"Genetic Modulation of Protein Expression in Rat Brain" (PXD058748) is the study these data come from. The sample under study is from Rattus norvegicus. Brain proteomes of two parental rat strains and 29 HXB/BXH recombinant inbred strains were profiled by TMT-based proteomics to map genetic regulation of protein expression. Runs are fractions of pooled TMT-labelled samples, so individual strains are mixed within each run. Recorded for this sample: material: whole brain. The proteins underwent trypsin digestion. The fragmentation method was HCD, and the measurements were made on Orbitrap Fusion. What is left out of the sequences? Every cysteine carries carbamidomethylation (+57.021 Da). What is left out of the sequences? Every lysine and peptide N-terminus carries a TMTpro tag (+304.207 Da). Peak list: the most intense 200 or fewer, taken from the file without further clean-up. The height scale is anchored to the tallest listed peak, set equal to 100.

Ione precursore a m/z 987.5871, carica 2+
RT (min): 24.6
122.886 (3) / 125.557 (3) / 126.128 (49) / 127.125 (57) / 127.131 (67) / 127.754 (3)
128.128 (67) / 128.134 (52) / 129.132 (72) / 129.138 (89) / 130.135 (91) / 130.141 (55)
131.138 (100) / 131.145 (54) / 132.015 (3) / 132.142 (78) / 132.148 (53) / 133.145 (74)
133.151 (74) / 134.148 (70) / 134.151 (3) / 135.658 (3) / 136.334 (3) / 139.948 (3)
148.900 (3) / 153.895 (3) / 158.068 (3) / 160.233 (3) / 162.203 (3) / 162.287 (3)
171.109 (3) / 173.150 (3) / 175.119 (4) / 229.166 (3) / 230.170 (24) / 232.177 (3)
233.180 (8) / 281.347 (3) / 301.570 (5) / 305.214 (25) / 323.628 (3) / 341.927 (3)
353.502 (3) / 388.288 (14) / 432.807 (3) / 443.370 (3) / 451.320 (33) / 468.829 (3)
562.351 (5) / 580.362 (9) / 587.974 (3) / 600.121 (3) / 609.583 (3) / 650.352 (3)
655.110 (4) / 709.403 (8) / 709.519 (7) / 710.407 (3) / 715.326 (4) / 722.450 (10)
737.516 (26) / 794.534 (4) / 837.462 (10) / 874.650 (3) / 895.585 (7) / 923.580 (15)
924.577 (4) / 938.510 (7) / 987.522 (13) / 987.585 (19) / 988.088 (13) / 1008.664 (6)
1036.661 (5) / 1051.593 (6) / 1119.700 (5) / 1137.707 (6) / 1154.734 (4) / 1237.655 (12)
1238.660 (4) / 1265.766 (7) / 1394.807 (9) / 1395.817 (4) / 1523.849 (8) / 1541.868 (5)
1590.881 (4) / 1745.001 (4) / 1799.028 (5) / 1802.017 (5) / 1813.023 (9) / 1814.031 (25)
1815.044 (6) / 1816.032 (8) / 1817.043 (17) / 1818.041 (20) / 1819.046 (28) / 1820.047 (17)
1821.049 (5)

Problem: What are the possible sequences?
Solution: KGELTQEEK
ID confidence: 99%

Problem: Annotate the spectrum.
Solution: reporter = 126.128; reporter = 127.125; reporter = 127.131; reporter = 128.128; reporter = 128.134; reporter = 129.132; reporter = 129.138; reporter = 130.135; reporter = 130.141; reporter = 131.138; reporter = 131.145; reporter = 132.142; reporter = 132.148; reporter = 133.145; reporter = 133.151; reporter = 134.148; reporter = 134.151; tag ion = 305.214; y1 = 451.320; y2-H2O = 562.351; y2 = 580.362; y3 = 709.403; a1 = 709.519; y3 iso1 = 710.407; b1 = 737.516; b2 = 794.534; y4 = 837.462; a3 = 895.585; b3 = 923.580; b3 iso1 = 924.577; y5 = 938.510; p++ = 987.585; p++ iso1 = 988.088; a4 = 1008.664; b4 = 1036.661; y6 = 1051.593; b5-H2O = 1119.700; b5 = 1137.707; y8 = 1237.655; y8 iso1 = 1238.660; b6 = 1265.766; b7 = 1394.807; b7 iso1 = 1395.817; b8 = 1523.849